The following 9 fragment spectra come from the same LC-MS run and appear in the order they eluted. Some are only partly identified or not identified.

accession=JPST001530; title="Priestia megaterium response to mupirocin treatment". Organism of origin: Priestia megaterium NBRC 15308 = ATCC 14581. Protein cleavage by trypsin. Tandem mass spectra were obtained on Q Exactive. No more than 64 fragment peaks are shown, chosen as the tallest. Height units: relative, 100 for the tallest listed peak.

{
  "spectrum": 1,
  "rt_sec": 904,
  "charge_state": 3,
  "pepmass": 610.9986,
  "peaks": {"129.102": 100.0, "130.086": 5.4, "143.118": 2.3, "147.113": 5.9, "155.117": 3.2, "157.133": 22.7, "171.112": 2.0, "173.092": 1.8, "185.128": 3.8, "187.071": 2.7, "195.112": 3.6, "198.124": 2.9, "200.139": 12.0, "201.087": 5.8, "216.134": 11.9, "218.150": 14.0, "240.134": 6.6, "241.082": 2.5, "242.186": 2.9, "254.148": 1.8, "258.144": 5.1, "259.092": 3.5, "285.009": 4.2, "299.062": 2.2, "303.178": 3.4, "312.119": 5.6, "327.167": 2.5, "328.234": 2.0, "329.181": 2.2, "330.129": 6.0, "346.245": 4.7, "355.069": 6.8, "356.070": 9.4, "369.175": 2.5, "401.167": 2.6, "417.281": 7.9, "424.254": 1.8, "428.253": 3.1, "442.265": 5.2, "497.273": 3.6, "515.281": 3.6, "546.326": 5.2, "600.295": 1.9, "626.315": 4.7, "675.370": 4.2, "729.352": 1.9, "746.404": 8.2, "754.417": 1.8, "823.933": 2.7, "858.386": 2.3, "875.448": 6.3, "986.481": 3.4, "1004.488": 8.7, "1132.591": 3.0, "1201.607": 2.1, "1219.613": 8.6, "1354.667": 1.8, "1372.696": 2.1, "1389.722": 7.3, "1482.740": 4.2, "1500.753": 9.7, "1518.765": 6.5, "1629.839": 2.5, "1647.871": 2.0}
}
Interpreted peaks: no assignments
Possible sequences: unknown

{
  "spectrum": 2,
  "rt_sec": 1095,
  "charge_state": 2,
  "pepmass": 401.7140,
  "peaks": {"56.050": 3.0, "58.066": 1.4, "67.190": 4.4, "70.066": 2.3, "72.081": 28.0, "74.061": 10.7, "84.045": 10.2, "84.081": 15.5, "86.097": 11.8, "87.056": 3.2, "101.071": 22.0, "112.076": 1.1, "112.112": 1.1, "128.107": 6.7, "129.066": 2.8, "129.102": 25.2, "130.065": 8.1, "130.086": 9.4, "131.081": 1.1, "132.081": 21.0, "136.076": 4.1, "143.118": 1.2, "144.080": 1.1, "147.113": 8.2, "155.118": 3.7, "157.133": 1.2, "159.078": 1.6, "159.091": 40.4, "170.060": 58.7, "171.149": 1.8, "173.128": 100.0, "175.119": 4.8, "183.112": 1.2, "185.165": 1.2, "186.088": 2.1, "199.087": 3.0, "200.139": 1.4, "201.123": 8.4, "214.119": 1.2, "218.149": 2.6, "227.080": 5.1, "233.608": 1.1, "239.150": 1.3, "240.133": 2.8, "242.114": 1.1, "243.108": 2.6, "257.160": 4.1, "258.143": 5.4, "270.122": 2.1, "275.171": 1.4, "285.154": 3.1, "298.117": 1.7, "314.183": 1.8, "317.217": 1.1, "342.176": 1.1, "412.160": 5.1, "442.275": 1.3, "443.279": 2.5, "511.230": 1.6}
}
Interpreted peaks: no assignments
Possible sequences: none found

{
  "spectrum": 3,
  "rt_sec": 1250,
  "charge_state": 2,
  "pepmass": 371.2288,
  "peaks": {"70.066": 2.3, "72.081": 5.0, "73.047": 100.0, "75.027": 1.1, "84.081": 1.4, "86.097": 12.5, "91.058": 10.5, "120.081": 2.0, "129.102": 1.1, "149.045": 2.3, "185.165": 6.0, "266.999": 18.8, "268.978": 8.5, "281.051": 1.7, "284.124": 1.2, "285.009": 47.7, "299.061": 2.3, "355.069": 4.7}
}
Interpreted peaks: 129.102 [y1-H2O+], 185.165 [a2+], 70.066 [immonium P], 72.081 [immonium V], 84.081 [immonium K-NH3], 86.097 [immonium L/I]
Possible sequences:
#1 LVPDAVK, 30%

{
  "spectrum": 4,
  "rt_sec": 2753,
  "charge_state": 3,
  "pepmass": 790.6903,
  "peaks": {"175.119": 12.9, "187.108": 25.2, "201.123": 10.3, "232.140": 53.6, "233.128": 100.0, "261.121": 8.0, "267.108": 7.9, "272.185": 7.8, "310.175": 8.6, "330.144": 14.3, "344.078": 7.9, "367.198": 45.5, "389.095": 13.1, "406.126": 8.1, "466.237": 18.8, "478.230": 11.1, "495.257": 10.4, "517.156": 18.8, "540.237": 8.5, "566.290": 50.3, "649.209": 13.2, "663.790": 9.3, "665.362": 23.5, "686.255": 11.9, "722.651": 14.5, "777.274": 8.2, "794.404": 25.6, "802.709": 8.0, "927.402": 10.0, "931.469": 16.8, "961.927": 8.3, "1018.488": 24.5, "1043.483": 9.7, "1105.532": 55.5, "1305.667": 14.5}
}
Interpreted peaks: no assignments
Possible sequences: unidentified

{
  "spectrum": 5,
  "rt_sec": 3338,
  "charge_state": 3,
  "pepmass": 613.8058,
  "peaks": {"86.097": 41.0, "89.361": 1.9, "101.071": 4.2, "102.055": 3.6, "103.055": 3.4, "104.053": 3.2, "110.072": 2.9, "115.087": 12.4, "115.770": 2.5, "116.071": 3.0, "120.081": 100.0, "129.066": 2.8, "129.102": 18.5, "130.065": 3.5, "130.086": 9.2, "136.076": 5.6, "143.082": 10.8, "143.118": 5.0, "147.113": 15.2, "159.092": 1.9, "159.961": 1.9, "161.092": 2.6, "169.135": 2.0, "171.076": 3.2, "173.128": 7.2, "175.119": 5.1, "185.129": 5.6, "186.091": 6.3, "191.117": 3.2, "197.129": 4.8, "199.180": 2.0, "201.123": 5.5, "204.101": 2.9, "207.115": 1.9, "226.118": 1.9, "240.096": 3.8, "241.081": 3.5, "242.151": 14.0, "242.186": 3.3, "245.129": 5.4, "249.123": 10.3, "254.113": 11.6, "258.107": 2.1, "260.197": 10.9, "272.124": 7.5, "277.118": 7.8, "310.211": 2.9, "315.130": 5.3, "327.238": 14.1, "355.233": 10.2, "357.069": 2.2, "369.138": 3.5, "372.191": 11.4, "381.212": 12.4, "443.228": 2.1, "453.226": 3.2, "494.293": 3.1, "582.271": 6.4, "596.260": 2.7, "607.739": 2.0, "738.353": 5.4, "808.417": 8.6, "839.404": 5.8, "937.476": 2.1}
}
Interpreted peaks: no assignments
Possible sequences: not identified

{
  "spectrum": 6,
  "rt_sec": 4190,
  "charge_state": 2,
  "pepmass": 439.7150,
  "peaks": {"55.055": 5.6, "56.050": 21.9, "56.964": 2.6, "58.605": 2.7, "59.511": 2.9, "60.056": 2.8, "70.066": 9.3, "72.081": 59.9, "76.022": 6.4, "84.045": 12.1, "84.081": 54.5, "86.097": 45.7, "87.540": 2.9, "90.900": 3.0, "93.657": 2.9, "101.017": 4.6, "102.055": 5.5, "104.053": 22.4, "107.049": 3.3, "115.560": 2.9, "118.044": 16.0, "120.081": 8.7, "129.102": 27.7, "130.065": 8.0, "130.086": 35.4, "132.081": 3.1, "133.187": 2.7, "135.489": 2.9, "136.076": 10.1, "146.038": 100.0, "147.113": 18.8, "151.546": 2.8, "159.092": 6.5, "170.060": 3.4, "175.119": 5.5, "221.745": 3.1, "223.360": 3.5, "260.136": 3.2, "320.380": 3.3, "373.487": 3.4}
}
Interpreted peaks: no assignments
Possible sequences: no confident match

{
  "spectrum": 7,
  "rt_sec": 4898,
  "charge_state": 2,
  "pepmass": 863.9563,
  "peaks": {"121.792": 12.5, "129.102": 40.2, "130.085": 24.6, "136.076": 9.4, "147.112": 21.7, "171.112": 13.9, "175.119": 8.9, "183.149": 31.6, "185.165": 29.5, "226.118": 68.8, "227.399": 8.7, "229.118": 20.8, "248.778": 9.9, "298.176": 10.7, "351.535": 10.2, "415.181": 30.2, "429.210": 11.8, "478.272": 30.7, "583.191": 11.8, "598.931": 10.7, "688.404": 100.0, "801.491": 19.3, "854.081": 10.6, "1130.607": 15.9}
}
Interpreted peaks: 147.112 [y1+ +K], 478.272 [y4+ +SML], 688.404 [y6+ +PI], 801.491 [y7+ +L], 1130.607 [y10+ +EEA], 171.112 [b2+ +LG], 129.102 [y1-H2O+], 130.085 [y1-NH3+], 226.118 [internal-PQ], 298.176 [internal-PIS]
Possible sequences:
#1 LGSPQNEEALPISMLK, 90%
Precursor mass error: +0.5 ppm
Protein: DUF1811 family protein (BG04_2689, A0A0B6AYA9)
Residues: 88-103

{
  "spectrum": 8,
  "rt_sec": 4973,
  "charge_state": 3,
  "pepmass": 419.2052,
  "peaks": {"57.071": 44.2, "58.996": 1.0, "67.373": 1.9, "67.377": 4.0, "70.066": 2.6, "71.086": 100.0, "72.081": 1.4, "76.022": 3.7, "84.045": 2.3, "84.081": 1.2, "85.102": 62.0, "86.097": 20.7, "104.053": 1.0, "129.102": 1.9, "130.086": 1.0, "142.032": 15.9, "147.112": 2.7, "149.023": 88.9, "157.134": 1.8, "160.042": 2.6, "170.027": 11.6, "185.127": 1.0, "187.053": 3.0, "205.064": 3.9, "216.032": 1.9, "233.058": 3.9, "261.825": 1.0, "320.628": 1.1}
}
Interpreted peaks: no assignments
Possible sequences: no confident match

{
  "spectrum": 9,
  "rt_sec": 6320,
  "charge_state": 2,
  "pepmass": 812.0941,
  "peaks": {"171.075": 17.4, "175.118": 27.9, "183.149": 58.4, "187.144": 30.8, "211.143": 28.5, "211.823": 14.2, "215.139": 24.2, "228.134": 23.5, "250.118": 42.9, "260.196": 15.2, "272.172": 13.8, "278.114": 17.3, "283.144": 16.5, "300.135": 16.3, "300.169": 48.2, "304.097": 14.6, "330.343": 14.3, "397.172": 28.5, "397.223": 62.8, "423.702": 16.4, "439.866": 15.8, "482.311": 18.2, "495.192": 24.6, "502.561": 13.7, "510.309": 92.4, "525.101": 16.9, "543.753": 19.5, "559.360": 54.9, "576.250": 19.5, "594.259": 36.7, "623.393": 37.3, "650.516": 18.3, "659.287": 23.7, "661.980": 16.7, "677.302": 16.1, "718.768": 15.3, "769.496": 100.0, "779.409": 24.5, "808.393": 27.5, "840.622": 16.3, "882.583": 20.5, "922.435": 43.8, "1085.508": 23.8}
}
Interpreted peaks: no assignments
Possible sequences: not identified